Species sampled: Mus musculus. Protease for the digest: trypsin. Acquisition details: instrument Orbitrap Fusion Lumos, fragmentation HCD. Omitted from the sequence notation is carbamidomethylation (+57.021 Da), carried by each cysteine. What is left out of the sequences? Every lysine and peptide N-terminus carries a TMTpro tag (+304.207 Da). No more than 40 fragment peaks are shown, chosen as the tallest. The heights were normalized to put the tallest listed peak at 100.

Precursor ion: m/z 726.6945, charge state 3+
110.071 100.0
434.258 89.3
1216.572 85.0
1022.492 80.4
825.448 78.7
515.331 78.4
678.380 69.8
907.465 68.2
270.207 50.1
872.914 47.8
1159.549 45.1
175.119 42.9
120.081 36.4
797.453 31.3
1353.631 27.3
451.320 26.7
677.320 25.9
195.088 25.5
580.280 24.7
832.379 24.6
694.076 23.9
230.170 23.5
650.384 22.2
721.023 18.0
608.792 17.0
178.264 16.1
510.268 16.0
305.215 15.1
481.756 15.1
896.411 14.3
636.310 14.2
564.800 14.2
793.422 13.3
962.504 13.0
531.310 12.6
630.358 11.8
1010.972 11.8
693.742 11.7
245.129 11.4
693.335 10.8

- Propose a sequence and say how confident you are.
  EPFFHGHDNYDQLVR
Probability correct: 99%

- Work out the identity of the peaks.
  H immonium: 110.071
F immonium: 120.081
y1+: 175.119
int. HG: 195.088
int. PF: 245.129
cleaved tag: 305.215
b1+: 434.258
b5++: 481.756
b6++: 510.268
y4+: 515.331
b2+: 531.310
y9++: 580.280
y10++: 608.792
y5+: 630.358
b8++: 636.310
a3+: 650.384
y11++: 677.320
b3+: 678.380
b9++: 693.335
precursor-NH3+++: 721.023
y6+: 793.422
a4+: 797.453
b4+: 825.448
b11++: 832.379
y14++: 872.914
b12++: 896.411
y7+: 907.465
b5+: 962.504
y8+: 1022.492
y9+: 1159.549
y10+: 1216.572
y11+: 1353.631

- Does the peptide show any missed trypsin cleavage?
  No, none.